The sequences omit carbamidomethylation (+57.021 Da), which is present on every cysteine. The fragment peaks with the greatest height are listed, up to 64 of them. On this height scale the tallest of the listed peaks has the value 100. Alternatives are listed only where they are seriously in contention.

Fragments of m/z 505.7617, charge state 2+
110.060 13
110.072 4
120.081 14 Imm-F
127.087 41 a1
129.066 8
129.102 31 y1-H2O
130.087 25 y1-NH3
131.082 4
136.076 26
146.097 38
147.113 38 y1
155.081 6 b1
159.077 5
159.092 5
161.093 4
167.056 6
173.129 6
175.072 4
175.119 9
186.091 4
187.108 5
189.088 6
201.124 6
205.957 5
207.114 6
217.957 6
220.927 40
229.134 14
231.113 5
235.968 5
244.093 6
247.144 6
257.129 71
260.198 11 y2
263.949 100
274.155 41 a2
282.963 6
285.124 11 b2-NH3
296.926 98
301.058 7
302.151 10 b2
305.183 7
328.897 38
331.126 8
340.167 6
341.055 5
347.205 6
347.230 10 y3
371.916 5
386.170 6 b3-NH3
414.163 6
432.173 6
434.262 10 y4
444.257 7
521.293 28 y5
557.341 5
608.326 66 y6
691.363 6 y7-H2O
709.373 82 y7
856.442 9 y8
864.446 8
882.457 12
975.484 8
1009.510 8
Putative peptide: (+26)-QFTSSSSIK
How sure: 75%
Other possibilities: anything else, 25%
Precursor neutral mass: 1009.509 Da

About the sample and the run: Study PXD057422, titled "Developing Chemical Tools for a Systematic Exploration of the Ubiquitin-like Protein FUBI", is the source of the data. In terms of species, the sample is from Homo sapiens. Recorded for this sample: strain: HEK293T; material: cell lysate pulldown; extract: neutravidin affinity pulldown. The enzyme used for digestion was trypsin. Run on Orbitrap Exploris 480. Fragment m/z values are singly charged equivalents where a charge could be assigned, and as recorded otherwise.